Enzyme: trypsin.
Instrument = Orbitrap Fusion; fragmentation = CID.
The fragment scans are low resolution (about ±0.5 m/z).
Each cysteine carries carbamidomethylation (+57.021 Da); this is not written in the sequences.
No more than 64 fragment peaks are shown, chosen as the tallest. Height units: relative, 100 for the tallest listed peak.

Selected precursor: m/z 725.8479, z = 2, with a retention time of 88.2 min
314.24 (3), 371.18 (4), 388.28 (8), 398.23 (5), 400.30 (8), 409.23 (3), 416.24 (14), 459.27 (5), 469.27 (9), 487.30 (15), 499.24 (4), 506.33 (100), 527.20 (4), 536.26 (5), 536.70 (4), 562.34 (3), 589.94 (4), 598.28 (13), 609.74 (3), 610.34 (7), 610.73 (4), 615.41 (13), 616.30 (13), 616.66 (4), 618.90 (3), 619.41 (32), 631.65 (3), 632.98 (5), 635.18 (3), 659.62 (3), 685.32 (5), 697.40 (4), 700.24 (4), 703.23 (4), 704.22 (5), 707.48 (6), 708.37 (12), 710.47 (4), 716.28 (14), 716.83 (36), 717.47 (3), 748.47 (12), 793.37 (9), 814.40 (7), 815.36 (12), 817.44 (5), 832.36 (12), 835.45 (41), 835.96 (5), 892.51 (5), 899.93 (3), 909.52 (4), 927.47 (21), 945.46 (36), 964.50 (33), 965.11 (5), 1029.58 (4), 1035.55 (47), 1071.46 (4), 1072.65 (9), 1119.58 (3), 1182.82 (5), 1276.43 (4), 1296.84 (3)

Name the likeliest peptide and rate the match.
GPGGFAESELPSFR
Estimated confidence: near certain

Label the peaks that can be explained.
y4 at 506.33, y9 at 1035.55, y7 at 835.45, b10 at 945.46, parent-H2O 2+ at 716.83, y8 at 964.50, y5 at 619.41, b10-H2O at 927.47, b6 at 487.30, b5 at 416.24, b7 at 616.30, b7-H2O at 598.28, y6 at 748.47, b9 at 832.36, b9-NH3 at 815.36, b6-H2O at 469.27, a5 at 388.28, b9-H2O at 814.40, a6 at 459.27, y7-H2O at 817.44, b8-H2O at 685.32, b5-H2O at 398.23, y13 2+ at 697.40, b8 at 703.23, y3 at 409.23